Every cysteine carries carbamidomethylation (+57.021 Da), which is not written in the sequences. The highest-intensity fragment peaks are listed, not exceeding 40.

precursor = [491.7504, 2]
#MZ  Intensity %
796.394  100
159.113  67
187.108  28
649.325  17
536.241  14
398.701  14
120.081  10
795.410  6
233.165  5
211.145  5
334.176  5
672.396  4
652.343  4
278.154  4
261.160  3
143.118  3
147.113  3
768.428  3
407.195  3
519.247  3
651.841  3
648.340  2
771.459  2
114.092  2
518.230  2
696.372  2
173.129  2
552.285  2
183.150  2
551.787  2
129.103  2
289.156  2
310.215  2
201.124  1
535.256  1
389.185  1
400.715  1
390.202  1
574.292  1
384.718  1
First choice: SVFLEQ[+0.9840]MK, probability 0.99
Molecular formula: C44H71N9O14S
Calculated monoisotopic mass: 981.4841 Da
Matched intensity: 84%
Bond coverage: 6 of 7
Protein match: eIF5-mimic protein 2 (BZW1, Q7L1Q6)
Location: 391-398
Order taken from the database: S1-V2
Assigned peaks:
| m/z | ion |
|---|---|
| 120.081 | imm. F |
| 129.103 | y1-H2O |
| 147.113 | y1 |
| 159.113 | a2 |
| 187.108 | b2 |
| 233.165 | int(FL-CO) |
| 261.160 | int(FL) |
| 278.154 | y2 |
| 334.176 | b3 |
| 389.185 | y3-H2O |
| 390.202 | int(FLE) |
| 398.701 | y6(2+) |
| 407.195 | y3 |
| 518.230 | y4-H2O |
| 519.247 | int(FLEQ[+0.9840]) |
| 536.241 | y4 |
| 649.325 | y5 |
| 796.394 | y6 |

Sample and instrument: The biological material was derived from Homo sapiens. The protease here was trypsin. These are HCD spectra.